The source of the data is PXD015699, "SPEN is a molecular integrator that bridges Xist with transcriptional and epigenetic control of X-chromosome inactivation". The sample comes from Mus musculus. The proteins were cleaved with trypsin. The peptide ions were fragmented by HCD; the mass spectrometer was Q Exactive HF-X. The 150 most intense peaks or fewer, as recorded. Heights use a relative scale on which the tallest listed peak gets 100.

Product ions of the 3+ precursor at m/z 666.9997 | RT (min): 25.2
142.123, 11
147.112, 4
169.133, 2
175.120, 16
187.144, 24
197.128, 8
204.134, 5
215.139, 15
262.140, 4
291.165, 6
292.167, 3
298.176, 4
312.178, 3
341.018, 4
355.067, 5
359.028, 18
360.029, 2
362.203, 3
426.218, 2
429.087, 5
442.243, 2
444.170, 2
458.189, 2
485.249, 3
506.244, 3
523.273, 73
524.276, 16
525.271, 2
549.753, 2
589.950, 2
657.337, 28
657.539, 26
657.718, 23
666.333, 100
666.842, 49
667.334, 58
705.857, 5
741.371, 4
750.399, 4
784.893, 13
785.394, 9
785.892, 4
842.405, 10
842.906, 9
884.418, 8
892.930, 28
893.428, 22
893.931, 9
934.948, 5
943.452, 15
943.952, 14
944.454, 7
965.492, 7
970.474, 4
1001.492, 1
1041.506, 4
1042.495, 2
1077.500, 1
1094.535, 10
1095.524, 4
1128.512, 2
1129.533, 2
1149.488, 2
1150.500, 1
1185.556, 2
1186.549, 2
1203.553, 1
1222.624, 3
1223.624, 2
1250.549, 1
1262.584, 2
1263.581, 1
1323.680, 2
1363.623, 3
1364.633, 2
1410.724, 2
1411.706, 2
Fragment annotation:
| m/z | ion |
|---|---|
| 523.273 | y4+ |
| 892.930 | y16++ |
| 187.144 | a2+ |
| 893.428 | y16++ isotope |
| 524.276 | y4+ isotope |
| 175.120 | y1+ |
| 943.452 | y17++ |
| 215.139 | b2+ |
| 943.952 | y17++ isotope |
| 784.893 | y14++ |
| 1094.535 | y9+ |
| 842.405 | y15++ |
| 785.394 | y14++ isotope |
| 893.931 | y16++ 2nd isotope |
| 842.906 | y15++ isotope |
| 884.418 | y16-NH3++ |
| 197.128 | b2-H2O+ |
| 944.454 | y17++ 2nd isotope |
| 965.492 | y8+ |
| 934.948 | y17-NH3++ |
| 705.857 | y12++ |
| 741.371 | y13++ |
| 785.892 | y14++ 2nd isotope |
| 298.176 | b3-H2O+ |
| 262.140 | y4++ |
| 750.399 | y6+ |
| 1222.624 | y10+ |
| 1363.623 | b13+ |
| 312.178 | y2+ |
| 506.244 | y4-NH3+ |
| 426.218 | y3+ |
| 1323.680 | y11+ |
| 1223.624 | y10+ isotope |
| 1364.633 | b13+ isotope |
| 1077.500 | y9-NH3+ |
Match: ITTDSASTKETNNIPNHR (prob. 99%)
Modified residues: none; Calculated mass: 1997.9766 Da; Precursor error: +0.3 ppm; Matched intensity: 48%; Backbone bonds with an ion: 16 of 17; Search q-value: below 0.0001; From protein: Pleckstrin homology domain containing, family A member 5 (Plekha5, E9Q6H8); Protein positions: 287-304; Neutral mass: 1997.977 Da; Residues whose order the peaks leave open: T11-N12